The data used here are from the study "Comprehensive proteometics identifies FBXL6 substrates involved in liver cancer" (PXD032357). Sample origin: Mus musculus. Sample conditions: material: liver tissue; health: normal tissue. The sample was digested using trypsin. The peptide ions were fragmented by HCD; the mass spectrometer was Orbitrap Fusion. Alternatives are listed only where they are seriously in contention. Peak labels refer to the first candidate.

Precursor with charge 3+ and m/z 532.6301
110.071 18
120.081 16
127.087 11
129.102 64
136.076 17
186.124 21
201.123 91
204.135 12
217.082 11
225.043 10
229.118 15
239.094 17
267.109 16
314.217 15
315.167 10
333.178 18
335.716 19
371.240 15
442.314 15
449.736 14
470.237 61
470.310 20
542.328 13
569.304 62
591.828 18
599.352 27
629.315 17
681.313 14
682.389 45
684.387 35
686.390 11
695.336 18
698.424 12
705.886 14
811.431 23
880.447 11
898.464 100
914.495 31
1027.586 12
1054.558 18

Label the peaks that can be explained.
898.464	y(8)
201.123	internal DI-28
129.102	y(1)-18
569.304	y(5)
470.237	y(4)
682.389	y(6)
914.495	b(9)
599.352	b(6)
811.431	y(7)
186.124	b(2)
1054.558	y(10)
591.828	y(11)^2
333.178	y(3)
110.071	H immonium
267.109	internal HE
229.118	internal DI
449.736	y(8)^2
705.886	y(13)^2
542.328	b(5)
698.424	b(7)
204.135	y(2)
1027.586	b(10)
217.082	internal SE
880.447	y(8)-18
315.167	y(3)-18

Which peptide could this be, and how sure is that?
  GKDIKGVSEIVHEGK (near certain)